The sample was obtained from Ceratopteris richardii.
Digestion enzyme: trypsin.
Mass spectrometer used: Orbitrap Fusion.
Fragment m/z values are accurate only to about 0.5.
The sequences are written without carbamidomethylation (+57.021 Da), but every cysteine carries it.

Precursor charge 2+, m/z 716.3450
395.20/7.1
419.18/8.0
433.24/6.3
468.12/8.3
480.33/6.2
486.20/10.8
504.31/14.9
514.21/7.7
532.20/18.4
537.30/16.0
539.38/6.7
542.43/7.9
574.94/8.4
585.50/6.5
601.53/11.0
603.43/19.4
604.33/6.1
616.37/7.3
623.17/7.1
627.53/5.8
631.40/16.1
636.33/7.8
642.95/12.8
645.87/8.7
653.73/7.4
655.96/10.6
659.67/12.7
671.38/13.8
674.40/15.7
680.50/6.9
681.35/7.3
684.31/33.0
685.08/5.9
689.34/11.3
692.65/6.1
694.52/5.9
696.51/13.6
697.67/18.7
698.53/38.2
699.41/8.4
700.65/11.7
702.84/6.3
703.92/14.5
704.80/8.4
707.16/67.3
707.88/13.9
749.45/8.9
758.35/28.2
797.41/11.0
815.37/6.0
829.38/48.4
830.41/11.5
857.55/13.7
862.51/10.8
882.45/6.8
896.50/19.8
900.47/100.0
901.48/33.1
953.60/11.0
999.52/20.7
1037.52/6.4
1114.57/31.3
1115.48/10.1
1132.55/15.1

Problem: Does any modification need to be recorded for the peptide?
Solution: Yes, report oxidation on M3.

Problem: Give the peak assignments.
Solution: y3 +FTK 395.20; y4 +F 542.43; y5 +E 671.38; y6 +S 758.35; y7 +A 829.38; y8 +A 900.47; y9 +V 999.52; y10 +D 1114.57; y11 2+ +M[Oxidation] 631.40; b4 433.24; b5 +V 532.20; b6 +A 603.43; b7 +A 674.40; b10 +SEF 1037.52; y8-H2O 882.45; b5-H2O 514.21; a5 504.31; precursor-H2O 2+ 707.16; b6 13C 604.33; y7 13C 830.41; y8 13C 901.48; y10 13C 1115.48

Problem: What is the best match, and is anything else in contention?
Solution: IGM[Oxidation]DVAASEFFTK (confidence 99%)

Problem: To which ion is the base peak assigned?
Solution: m/z 900.47 represents y8, namely the last 8 residues (AASEFFTK), charge 1+.

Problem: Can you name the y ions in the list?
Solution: y3, y4, y5, y6, y7, y8, y9, y10 and y11.